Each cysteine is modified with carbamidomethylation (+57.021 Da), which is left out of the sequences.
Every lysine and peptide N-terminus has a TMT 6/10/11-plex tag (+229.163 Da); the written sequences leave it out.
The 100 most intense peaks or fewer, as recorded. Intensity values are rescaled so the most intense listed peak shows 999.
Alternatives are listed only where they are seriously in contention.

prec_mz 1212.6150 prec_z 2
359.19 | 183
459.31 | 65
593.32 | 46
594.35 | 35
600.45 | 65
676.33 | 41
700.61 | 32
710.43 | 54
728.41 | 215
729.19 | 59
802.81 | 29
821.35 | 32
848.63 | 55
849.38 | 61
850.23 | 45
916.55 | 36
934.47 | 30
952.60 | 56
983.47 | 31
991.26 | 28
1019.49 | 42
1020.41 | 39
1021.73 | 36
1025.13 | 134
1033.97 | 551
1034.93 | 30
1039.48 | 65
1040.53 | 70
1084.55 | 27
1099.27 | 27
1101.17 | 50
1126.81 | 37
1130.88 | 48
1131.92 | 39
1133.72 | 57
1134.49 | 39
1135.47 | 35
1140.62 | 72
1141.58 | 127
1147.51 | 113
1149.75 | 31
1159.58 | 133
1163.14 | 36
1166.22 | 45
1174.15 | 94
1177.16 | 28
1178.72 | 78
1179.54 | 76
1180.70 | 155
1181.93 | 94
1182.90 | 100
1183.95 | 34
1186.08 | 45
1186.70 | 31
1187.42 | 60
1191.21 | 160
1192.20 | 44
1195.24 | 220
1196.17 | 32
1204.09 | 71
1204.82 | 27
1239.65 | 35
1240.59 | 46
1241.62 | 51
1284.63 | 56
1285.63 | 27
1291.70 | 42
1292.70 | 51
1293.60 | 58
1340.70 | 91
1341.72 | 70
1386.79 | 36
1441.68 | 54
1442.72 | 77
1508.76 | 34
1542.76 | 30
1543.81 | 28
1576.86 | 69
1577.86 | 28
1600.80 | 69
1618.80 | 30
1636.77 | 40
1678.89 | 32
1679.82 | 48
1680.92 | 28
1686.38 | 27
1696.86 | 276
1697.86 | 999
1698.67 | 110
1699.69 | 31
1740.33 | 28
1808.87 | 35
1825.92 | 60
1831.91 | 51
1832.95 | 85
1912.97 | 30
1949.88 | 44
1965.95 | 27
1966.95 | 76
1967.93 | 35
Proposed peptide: EPGSQPGTTTVTSYLSMVPSR
Estimated confidence: confident, 99%
Mods: only the fixed ones | Calculated mass: 2423.2205 Da | Error: -2.1 ppm | Matched intensity: 31% | Cleavages seen: 12 of 20 | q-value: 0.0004 | Protein match: Cd155 (Pvr, Q91WP1) | Protein's organism: Mus musculus
Interpreted peaks: 359.19: y3+ or b1+, 600.45: b4+, 676.33: y6+, 710.43: b5-H2O+, 728.41: b5+, 934.47: y8-H2O+, 952.60: y8+, 983.47: b8+, 1033.97: y20++, 1039.48: y9+, 1084.55: b9+, 1140.62: y10+, 1239.65: y11+, 1284.63: b11+, 1285.63: b11+ 13C, 1340.70: y12+, 1341.72: y12+ 13C, 1441.68: y13+, 1542.76: y14+, 1543.81: y14+ 13C, 1618.80: b14-NH3+, 1678.89: y16-H2O+, 1679.82: y16-NH3+, 1680.92: y16-NH3+ 13C, 1696.86: y16+, 1949.88: b17-NH3+, 1966.95: b17+, 1967.93: b17+ 13C

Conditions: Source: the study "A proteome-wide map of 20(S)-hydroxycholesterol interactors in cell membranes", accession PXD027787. Sample origin: Mus musculus. The sample: strain: NIH3T3; material: cell lysate; extract: biotinylated 20(S)-hydroxycholesterol probe pulldown; method: TMT6plex labelling, real-time search. Proteolytic enzyme: trypsin. MS2 fragmentation method: CID. Low-resolution MS/MS; allow 0.5 m/z on fragment masses.